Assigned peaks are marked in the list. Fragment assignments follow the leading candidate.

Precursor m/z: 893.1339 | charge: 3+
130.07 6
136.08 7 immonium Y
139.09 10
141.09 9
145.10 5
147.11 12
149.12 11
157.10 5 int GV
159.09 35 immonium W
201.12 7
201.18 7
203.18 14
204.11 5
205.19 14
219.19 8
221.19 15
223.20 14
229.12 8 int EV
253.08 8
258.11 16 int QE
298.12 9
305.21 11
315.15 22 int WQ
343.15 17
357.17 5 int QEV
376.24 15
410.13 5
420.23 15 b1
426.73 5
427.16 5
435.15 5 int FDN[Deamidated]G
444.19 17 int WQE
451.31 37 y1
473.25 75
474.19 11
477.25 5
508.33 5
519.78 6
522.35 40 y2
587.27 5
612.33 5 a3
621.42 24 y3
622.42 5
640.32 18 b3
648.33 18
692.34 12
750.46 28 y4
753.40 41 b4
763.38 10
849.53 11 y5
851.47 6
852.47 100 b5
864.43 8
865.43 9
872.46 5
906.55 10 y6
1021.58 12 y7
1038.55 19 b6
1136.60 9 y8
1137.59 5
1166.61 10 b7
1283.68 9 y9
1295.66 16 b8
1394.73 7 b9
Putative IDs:
1. [iTRAQ8plex]-N[Deamidated]GYLVWQEVFDN[Deamidated]GVEVAK[iTRAQ8plex] 0.99
PTMs: an iTRAQ 8-plex tag on the N-terminus, deamidation on N1, deamidation on N12 and an iTRAQ 8-plex tag on K18
Chemical formula: C109[13C]14H185N27[15N]2O37
Intensity explained: 57%
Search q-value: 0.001
Protein match: beta-N-acetylhexosaminidase (C7M84_019218, A0A3R7LU22)
Location: 299-316
Neutral mass: 2676.380 Da

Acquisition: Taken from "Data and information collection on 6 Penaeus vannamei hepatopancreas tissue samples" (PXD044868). The specimen is from Penaeus vannamei. Sample conditions: material: hepatopancreas; treatment: white spot syndrome virus infection; time: 12 h post infection. Digestion protease: trypsin. The instrument used was Q Exactive HF.